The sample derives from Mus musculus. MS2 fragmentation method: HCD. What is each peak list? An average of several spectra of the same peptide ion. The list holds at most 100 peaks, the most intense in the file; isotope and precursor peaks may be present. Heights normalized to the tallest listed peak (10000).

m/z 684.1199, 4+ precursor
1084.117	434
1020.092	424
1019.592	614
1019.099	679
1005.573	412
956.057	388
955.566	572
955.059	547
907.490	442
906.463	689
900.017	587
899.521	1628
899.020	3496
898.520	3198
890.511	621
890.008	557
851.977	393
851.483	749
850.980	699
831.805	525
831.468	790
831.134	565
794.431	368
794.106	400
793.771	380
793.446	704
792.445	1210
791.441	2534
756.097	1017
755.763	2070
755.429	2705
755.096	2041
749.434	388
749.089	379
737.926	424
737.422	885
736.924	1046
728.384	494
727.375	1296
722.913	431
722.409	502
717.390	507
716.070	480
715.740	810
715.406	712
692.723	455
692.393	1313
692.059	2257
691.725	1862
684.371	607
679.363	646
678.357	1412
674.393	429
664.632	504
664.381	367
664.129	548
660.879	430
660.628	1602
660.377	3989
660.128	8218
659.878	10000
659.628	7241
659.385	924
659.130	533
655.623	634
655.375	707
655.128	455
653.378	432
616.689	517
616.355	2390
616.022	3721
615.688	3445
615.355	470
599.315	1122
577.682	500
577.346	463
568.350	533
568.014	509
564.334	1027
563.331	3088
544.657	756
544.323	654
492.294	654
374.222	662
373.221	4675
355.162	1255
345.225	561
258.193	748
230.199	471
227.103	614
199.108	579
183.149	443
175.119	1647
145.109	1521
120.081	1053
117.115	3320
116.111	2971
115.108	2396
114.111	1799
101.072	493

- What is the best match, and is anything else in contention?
  [iTRAQ4plex]-LDPEQLPVRPK[iTRAQ4plex]S[Phospho]VDLDAFVAR
Conf.: 0.99

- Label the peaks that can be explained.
  175.119 -> y1 | 345.225 -> y3 | 492.294 -> y4 | 563.331 -> y5 | 678.357 -> y6 | 791.441 -> y7 | 906.463 -> y8 | 258.193 -> b1 | 373.221 -> b2 | 599.315 -> b4 | 727.375 -> b5 | 722.409 -> y12-H3PO4++ | 898.520 -> y15-H3PO4++ | 955.059 -> y16-H3PO4++ | 1019.099 -> y17-H3PO4++ | 230.199 -> a1 | 659.628 -> parent-H3PO4++++ | 199.108 -> int. PE-CO | 227.103 -> int. PE | 355.162 -> int. PEQ | 101.072 -> immonium Q | 120.081 -> immonium F | 145.109 -> intact tag | 114.111 -> reporter ion | 115.108 -> reporter ion | 116.111 -> reporter ion | 117.115 -> reporter ion | 374.222 -> b2 M+1 | 564.334 -> y5 M+1 | 659.878 -> parent-H3PO4++++ M+1 | 660.128 -> parent-H3PO4++++ M+2 | 660.377 -> parent-H3PO4++++ M+3 | 679.363 -> y6 M+1 | 722.913 -> y12-H3PO4++ M+1 | 728.384 -> b5 M+1 | 792.445 -> y7 M+1 | 793.446 -> y7 M+2 | 899.020 -> y15-H3PO4++ M+1 | 899.521 -> y15-H3PO4++ M+2 | 900.017 -> y15-H3PO4++ M+3 | 955.566 -> y16-H3PO4++ M+1 | 956.057 -> y16-H3PO4++ M+2 | 1019.592 -> y17-H3PO4++ M+1 | 1020.092 -> y17-H3PO4++ M+2

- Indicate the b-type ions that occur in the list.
  b1, b2, b4 and b5.

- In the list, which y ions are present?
  y1, y3, y4, y5, y6, y7 and y8.

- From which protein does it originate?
  CD2-associated protein (Cd2ap, Q9JLQ0), residues 447 to 467.

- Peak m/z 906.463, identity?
  For m/z 906.463, the assignment is y8: the last 8 residues (DLDAFVAR), charge 1+.